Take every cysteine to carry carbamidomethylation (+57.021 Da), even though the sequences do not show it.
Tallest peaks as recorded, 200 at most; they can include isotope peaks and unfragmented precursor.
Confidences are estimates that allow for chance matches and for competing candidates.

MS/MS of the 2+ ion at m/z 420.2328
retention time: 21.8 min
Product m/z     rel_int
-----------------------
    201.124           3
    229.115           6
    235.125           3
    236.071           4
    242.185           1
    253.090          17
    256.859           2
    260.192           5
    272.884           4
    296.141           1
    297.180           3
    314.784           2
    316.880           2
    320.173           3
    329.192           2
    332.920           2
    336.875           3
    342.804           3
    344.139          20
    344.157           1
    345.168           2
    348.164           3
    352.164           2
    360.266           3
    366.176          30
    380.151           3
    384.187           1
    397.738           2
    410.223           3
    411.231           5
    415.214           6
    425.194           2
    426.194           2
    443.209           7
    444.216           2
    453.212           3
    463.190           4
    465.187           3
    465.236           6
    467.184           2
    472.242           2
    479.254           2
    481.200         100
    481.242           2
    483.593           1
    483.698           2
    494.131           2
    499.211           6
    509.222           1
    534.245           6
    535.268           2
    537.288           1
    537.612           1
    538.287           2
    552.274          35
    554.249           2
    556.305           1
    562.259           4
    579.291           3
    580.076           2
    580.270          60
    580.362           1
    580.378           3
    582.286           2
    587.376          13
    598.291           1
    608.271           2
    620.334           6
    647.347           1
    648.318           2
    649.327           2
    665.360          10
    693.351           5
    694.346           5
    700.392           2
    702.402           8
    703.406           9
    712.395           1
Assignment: HDIDVLK [high]
Modifications: none
Molecular formula: C37H62N10O12
Source protein: Methylenetetrahydrofolate reductase (CCNA_02224, A0A0H3C9A8)
Location: 174-180
Stretches of unproven order: none
Peak assignments:
- internal DI-CO, 201.124
- internal DI, 229.115
- y(2)-H2O, 242.185
- b(2), 253.090
- y(2), 260.192
- b(3)-H2O, 348.164
- b(3), 366.176
- precursor-H2O++, 411.231
- internal DIDV, 443.209
- internal DIDV iso1, 444.216
- b(4)-H2O, 463.190
- b(4), 481.200
- a(5), 552.274
- b(5)-H2O, 562.259
- b(5), 580.270
- y(5), 587.376
- a(6), 665.360
- b(6), 693.351
- y(6), 702.402

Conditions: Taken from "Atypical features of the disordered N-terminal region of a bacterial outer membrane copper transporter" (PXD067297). Sample source (organism): Caulobacter vibrioides NA1000. Sample details: strain: NA1000; medium: PYE. The peptides come from proteins digested with trypsin. The mass spectrometer used for acquisition was timsTOF Pro.